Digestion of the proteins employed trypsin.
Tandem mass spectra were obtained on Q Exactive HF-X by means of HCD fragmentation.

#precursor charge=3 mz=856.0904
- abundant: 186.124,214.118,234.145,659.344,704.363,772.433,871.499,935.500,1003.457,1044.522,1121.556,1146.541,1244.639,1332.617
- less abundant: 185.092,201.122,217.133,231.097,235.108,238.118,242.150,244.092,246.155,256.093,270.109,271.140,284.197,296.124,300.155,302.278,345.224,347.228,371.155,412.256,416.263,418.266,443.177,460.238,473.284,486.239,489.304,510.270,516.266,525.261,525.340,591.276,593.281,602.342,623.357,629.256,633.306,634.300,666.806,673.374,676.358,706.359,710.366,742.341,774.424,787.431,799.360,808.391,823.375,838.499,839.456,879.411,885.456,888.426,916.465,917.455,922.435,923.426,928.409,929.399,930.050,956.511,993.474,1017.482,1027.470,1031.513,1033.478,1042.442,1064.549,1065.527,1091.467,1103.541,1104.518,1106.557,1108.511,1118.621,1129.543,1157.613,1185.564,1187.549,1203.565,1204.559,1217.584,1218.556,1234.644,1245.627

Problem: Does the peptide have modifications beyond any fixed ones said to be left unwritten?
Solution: No, none.

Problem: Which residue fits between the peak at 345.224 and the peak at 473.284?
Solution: Observed difference: 128.060. Matching residue: glutamine (Q). Residue mass: 128.059.

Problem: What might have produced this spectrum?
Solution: KEADFIPSEEWLGEYLGEQGLR
Estimated confidence: near certain
Alternative assignments: n/a

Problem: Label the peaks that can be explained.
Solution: {"300.16": "int LGE", "345.22": "y3", "443.18": "int PSEE", "473.28": "y4", "486.24": "int EWLG", "591.28": "b5", "629.26": "int PSEEW", "659.34": "y6", "666.81": "b11++", "704.36": "b6", "742.34": "int PSEEWL", "772.43": "y7", "923.43": "y16-NH3++", "935.50": "y8", "1017.48": "b9", "1064.55": "y9", "1103.54": "y10-H2O", "1104.52": "y10-NH3", "1121.56": "y10", "1146.54": "b10", "1187.55": "b21-H2O++", "1234.64": "y11", "1332.62": "b11"}

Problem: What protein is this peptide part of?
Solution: RxLR effector protein (Esi_0022_0100, D8LIG5), residues 50 to 71.

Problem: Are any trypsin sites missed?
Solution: missed=1; after K1.